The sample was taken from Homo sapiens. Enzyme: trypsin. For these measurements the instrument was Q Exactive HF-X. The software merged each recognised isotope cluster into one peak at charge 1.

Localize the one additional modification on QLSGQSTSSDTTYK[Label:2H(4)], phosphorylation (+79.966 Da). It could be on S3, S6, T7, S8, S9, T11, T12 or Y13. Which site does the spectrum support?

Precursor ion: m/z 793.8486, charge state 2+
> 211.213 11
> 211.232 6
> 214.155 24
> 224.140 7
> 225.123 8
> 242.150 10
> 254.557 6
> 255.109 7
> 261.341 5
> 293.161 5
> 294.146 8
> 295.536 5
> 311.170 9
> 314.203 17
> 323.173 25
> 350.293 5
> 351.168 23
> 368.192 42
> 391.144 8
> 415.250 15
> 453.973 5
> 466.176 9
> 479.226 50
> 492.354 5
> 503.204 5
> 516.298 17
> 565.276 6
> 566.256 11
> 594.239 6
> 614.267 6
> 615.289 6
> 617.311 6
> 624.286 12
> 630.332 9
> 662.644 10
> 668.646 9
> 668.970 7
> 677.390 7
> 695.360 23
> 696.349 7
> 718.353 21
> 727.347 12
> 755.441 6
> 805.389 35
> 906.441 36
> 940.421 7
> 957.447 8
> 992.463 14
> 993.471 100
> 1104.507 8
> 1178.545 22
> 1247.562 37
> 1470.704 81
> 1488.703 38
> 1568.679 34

S3 is the site: QLS[Phospho]GQSTSSDTTYK[Label:2H(4)]. What is seen for b4 at 466.176, y9 at 993.471 and y11 at 1178.545 fits S3 and does not fit S6. Putting the modification on S3 matches y8 at 906.441, y9 at 993.471 and y11 at 1178.545; putting it on T7 does not. ion(s): y7 at 805.389, y8 at 906.441 and y9 at 993.471 | fits: S3 | does not fit: S8.

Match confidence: high
Labelled peaks:
214.155	a2
224.140	b2-H2O
225.123	b2-NH3
242.150	b2
311.170	b3-H3PO4
314.203	y2
368.192	b4-H3PO4
391.144	b3-H2O
415.250	y3
466.176	b4
516.298	y4
594.239	b5
624.286	y12-H3PO4^2+
718.353	y6
805.389	y7
906.441	y8
993.471	y9
1104.507	y10-NH3
1178.545	y11
1247.562	y12-H3PO4